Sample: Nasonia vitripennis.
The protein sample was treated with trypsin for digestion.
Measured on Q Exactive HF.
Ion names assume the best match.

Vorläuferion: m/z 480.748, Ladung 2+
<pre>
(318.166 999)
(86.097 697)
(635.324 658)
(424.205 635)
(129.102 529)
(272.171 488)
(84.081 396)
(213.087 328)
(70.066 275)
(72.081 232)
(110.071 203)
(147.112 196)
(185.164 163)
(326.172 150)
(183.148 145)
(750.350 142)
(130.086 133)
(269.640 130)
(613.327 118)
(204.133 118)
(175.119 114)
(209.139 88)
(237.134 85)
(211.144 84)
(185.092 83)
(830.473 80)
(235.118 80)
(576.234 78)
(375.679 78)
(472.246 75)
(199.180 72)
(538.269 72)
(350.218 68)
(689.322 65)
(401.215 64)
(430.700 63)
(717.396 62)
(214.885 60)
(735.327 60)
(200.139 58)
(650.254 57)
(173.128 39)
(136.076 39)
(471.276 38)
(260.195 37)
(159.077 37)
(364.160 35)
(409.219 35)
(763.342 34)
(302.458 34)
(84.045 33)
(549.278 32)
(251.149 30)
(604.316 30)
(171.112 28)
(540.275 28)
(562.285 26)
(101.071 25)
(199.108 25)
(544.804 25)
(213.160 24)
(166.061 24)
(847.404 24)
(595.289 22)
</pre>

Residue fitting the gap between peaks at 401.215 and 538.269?
The gap comes to 137.054. The residue that fits is histidine (H), residue mass 137.059.

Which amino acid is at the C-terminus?
Arginine [R].

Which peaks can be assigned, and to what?
* 175.119 = y1+ +R
* 272.171 = y2+ +P
* 401.215 = y3+ +E
* 538.269 = y4+ +H
* 269.640 = y4++
* 635.324 = y5+ +P
* 318.166 = y5++
* 750.350 = y6+ +D
* 375.679 = y6++
* 847.404 = y7+ +P
* 424.205 = y7++
* 211.144 = b2+ +LP
* 326.172 = b3+ +D
* 689.322 = b6+ +PHE
* 183.148 = a2+
* 185.092 = int. PD-CO
* 213.087 = int. PD
* 235.118 = int. PH
* 364.160 = int. PHE
* 70.066 = imm. P
* 84.045 = imm. E-H2O
* 86.097 = imm. L/I
* 110.071 = imm. H

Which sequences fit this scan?
LPDPHEPR (confidence 0.99)

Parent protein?
Alpha-1,4 glucan phosphorylase (100117812, A0A7M7H8P1), residues 835 to 842.

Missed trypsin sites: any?
None present.

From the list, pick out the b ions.
b2, b3 and b6.